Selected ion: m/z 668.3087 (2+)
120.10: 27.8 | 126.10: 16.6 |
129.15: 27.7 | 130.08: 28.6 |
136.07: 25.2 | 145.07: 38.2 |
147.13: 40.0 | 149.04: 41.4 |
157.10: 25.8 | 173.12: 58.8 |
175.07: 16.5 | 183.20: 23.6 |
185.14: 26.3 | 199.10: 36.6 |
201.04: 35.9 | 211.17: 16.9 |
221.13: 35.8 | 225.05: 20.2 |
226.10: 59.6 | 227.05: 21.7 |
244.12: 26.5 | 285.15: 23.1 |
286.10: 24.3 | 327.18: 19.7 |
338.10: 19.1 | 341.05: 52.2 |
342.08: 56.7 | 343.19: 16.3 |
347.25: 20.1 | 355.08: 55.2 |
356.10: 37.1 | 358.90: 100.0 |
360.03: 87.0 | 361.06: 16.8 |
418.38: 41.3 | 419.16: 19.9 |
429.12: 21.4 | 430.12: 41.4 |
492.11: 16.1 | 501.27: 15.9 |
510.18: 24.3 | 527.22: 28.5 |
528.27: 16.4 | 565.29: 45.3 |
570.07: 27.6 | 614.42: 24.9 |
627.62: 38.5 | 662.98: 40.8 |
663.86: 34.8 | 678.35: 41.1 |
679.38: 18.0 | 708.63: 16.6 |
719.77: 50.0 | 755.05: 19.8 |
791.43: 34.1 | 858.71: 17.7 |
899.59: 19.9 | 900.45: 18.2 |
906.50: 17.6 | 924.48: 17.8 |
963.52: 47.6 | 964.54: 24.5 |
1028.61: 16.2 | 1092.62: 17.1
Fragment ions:
* 147.13 = y1
* 347.25 = y3
* 418.38 = y4
* 565.29 = y5
* 678.35 = y6
* 791.43 = y7
* 906.50 = y8
* 963.52 = y9
* 1092.62 = y10
* 244.12 = b2
* 430.12 = b4
* 129.15 = y1-H2O
* 130.08 = y1-NH3
* 226.10 = b2-H2O
* 355.08 = b3-H2O
* 527.22 = b5-H2O
* 679.38 = y6 M+1
* 964.54 = y9 M+1
ID: ENEGDLLM(+15.99)AAEK [0.99]
Molecular formula: C54H90N14O23S; Intensity explained: 31%; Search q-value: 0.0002; Precursor neutral mass: 1334.603 Da

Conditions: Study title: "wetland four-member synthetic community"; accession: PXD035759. Sample conditions: organism: Ruminiclostridium cellulolyticum + Desulfovibrio vulgaris + Methanospirillum hungatei + Methanosaeta concilii; strain: H10 + Hildenborough + JF-1 + GP6; material: cells (quad-culture cell pellet); medium: modified VM medium with 10 g/L cellulose. The proteins were cleaved with trypsin. Fragmentation: HCD; instrument: LTQ Orbitrap Elite. Fragment m/z values are accurate only to about 0.5.